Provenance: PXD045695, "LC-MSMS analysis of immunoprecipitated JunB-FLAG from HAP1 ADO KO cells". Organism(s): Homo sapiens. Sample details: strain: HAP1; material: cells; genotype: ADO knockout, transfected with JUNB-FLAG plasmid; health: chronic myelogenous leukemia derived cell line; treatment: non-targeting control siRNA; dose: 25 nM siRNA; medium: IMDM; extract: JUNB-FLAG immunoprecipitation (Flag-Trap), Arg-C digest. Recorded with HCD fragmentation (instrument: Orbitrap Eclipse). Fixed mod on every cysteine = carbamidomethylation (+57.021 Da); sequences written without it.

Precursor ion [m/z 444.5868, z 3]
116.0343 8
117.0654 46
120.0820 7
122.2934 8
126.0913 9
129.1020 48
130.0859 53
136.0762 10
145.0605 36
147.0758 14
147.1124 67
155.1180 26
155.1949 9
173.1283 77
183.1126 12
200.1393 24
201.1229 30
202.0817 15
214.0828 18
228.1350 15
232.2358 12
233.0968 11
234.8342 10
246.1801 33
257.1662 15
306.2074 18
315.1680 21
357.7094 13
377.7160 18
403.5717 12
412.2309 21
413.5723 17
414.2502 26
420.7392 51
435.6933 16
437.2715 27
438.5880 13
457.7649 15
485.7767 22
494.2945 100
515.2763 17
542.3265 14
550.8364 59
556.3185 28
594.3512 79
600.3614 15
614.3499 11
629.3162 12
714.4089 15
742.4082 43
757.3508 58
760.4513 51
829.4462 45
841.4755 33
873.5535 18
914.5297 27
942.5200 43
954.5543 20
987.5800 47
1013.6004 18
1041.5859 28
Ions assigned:
* 147.1124 = y1
* 246.1801 = y2
* 760.4513 = y6
* 437.2715 = y7++
* 987.5800 = y8
* 494.2945 = y8++
* 550.8364 = y9++
* 594.3512 = y10++
* 145.0605 = b2
* 129.1020 = y1-H2O
* 130.0859 = y1-NH3
* 485.7767 = y8-NH3++
* 542.3265 = y9-NH3++
* 214.0828 = b3-H2O
* 117.0654 = a2
* 438.5880 = parent-H2O+++
* 315.1680 = int. SLN
* 515.2763 = int. NIMR
Best hit: GSSLNIMRNLVK, confident
Modified residues: none
Calculated monoisotopic mass: 1330.7391 Da
Error: -0.4 ppm
Intensity explained: 45%
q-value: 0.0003
Protein's organism: Homo sapiens
Measured neutral mass: 1330.739 Da
Order taken from the database: G1-S2, M7-L10